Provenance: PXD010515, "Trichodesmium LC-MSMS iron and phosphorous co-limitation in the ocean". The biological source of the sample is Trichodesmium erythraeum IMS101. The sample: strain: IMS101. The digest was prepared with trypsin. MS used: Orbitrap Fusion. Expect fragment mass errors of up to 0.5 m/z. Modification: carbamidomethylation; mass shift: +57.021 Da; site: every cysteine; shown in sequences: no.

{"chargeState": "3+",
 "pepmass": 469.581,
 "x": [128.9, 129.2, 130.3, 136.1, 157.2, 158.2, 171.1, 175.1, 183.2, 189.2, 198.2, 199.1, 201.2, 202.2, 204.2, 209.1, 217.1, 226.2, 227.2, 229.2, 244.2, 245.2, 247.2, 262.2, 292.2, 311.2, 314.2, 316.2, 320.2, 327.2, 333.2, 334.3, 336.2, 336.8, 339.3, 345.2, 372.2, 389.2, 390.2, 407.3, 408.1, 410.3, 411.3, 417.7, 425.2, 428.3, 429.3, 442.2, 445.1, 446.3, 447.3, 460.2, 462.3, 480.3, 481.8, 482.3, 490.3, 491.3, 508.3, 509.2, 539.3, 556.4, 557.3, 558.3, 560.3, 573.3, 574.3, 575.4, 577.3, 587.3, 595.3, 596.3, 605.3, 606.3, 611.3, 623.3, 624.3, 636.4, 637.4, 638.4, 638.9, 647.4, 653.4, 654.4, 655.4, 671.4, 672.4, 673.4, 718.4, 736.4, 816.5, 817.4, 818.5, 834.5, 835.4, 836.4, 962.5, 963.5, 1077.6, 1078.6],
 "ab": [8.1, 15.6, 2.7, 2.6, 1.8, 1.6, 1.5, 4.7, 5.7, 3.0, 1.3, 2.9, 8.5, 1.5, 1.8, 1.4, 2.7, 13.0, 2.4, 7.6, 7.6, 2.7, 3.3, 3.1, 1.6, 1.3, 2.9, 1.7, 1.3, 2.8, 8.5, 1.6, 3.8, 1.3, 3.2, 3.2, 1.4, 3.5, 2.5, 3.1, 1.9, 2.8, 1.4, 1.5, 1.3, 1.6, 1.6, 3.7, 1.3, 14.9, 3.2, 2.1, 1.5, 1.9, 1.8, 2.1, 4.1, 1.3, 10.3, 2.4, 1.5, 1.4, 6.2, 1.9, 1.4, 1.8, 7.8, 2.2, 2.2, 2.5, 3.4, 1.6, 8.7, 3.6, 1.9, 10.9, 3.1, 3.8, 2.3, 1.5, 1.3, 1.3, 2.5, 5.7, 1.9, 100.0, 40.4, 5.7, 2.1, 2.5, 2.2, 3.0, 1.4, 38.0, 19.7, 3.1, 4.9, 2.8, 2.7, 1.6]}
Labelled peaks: [(136.1, "imm Y"), (175.1, "y1"), (201.2, "a2"), (229.2, "b2"), (244.2, "y2-H2O"), (262.2, "y2"), (333.2, "y3"), (336.2, "y6(2+)"), (446.3, "y4"), (447.3, "y4+i"), (557.3, "y5-NH3"), (558.3, "y5-NH3+i"), (574.3, "y5"), (575.4, "y5+i"), (653.4, "y6-H2O"), (654.4, "y6-NH3"), (655.4, "y6-NH3+i"), (671.4, "y6"), (672.4, "y6+i"), (718.4, "b6-H2O"), (736.4, "b6"), (817.4, "y7-NH3"), (818.5, "y7-NH3+i"), (834.5, "y7"), (835.4, "y7+i"), (962.5, "y8"), (963.5, "y8+i"), (1077.6, "y9"), (1078.6, "y9+i")]
Likeliest peptide: IDTDKYPQLASR
Match probability: 0.99
Mods: none | Monoisotopic mass: 1405.7201 Da | Share of listed intensity explained: 59% | Organism: Trichodesmium erythraeum | Residues the ladder does not order: I1-D2